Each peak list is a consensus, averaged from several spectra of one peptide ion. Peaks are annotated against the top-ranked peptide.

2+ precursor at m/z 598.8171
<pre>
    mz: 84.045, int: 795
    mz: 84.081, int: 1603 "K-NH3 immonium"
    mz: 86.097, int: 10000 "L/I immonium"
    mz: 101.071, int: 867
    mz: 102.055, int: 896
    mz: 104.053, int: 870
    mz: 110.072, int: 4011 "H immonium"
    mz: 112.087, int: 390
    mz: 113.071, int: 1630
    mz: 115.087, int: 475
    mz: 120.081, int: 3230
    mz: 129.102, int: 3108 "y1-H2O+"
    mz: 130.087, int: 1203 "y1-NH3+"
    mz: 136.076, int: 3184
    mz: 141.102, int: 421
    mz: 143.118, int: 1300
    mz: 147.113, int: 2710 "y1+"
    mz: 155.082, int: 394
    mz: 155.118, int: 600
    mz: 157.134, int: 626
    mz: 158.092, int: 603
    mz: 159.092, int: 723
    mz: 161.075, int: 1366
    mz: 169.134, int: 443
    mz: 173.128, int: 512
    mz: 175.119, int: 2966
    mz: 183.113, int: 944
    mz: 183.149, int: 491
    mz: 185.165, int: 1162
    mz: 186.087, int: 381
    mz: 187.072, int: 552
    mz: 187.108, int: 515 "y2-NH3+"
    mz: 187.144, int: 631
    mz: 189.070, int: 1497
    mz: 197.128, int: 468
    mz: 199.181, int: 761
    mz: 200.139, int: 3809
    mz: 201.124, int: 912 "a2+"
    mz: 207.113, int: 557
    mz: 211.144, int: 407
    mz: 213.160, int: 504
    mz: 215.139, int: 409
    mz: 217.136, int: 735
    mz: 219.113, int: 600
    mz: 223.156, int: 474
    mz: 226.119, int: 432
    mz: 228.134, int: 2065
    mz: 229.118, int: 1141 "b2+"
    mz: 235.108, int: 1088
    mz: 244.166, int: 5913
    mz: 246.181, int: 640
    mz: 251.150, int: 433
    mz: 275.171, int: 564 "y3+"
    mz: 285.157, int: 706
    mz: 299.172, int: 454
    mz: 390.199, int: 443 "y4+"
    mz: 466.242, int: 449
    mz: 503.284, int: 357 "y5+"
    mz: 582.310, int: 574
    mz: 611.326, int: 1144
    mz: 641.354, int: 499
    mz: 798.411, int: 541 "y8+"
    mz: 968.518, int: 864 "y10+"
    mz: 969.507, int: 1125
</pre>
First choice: N(deam)IGISAHIDAGK
Reliability: very high
Could also be: none
Formula: C51H85N15O18
Calculated monoisotopic mass: 1195.6197 Da
Backbone bonds with an ion: 6 of 11
Taxon: Escherichia coli
Residues whose order the peaks leave open: N1-I2, G3-I4, S5-H7, A10-G11

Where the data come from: The biological material was derived from Escherichia coli. Dissociation method: HCD.